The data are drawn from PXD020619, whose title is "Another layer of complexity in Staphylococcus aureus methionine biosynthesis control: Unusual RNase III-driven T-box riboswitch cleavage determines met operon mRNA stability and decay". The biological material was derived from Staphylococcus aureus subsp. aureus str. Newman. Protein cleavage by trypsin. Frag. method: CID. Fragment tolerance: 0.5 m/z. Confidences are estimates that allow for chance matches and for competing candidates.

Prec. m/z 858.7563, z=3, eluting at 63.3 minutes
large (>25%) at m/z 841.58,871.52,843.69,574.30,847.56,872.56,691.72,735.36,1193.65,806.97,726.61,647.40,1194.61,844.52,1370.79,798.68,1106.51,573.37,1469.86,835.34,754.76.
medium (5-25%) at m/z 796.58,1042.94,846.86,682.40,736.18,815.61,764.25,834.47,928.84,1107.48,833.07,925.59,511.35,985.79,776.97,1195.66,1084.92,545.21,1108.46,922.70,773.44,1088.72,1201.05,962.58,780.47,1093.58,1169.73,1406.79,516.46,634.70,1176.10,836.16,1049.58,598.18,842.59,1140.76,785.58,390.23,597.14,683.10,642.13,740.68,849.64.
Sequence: RPSSVSGSIPSINVSGSQDNNTTNR (99%)
PTMs: none
Molecular formula: C102H172N36O42
Calculated monoisotopic mass: 2573.2430 Da
Error: +1.6 ppm
Share of listed intensity explained: 35%
Bonds covered: 12 of 24
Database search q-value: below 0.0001
Protein's organism: Staphylococcus aureus
Neutral mass: 2573.247 Da
Stretches of unproven order: R1-I9, P10-I12, T23-R25
Matched peaks: y3 at 390.23 | b13^2+ at 642.13 | b14-H2O^2+ at 682.40 | b14^2+ at 691.72 | b15^2+ at 735.36 | b17^2+ at 806.97 | y7 at 834.47 | b9 at 871.52 | b9 13C at 872.56 | b19^2+ at 928.84 | y8 at 962.58 | b20^2+ at 985.79 | b21^2+ at 1042.94 | y9 at 1049.58 | y10 at 1106.51 | y10 13C at 1107.48 | y11 at 1193.65 | y11 13C at 1194.61 | y13 at 1406.79